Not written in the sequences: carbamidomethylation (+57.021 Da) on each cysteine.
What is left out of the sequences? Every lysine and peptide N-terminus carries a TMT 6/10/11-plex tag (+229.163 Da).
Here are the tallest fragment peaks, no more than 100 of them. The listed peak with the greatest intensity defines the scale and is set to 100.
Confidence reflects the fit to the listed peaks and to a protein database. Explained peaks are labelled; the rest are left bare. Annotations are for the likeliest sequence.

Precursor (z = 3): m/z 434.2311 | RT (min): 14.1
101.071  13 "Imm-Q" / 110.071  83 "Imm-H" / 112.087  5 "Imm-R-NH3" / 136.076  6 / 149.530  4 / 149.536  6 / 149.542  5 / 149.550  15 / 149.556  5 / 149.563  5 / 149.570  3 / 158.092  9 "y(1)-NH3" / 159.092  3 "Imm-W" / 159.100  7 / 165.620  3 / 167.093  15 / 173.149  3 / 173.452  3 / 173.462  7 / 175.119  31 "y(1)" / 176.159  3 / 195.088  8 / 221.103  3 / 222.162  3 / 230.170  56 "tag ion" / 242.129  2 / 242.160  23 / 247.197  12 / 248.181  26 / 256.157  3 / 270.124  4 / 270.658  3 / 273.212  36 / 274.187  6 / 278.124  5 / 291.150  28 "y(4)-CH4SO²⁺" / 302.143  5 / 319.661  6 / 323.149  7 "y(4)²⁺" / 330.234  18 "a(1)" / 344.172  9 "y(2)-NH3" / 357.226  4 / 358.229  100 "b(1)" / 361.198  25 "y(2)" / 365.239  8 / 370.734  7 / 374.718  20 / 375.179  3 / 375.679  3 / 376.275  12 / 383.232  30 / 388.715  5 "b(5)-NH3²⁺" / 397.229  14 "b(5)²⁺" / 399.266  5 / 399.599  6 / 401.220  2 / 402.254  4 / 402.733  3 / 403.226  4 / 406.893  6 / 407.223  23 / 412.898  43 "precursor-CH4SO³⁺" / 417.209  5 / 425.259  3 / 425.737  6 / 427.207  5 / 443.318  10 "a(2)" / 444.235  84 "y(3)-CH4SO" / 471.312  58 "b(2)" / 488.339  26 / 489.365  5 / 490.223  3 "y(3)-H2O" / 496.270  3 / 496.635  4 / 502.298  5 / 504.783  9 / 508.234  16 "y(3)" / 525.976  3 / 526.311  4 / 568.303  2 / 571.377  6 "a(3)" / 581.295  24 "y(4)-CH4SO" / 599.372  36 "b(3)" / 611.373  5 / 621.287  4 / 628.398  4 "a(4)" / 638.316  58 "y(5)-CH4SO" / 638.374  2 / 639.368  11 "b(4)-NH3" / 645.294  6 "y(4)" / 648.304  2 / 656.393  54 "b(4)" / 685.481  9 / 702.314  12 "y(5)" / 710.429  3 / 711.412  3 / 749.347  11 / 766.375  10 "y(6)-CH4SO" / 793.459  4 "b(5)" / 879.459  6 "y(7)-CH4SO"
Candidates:
1. QLQGHM[+15.9949]WR | firm, 99%
Chemical formula: C54[13C]4H90N17[15N]O14S
Protein: Enolase-phosphatase E1 (ENOPH1, Q9UHY7)
Organism: Homo sapiens
Neutral mass: 1299.671 Da
Order not shown by the fragments: none

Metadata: The sample was obtained from Homo sapiens. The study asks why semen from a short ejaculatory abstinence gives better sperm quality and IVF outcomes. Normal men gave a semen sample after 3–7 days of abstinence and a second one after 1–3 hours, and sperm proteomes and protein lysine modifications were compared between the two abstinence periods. The peptides come from proteins digested with trypsin. Fragment spectra were generated by HCD and measured on Orbitrap Fusion.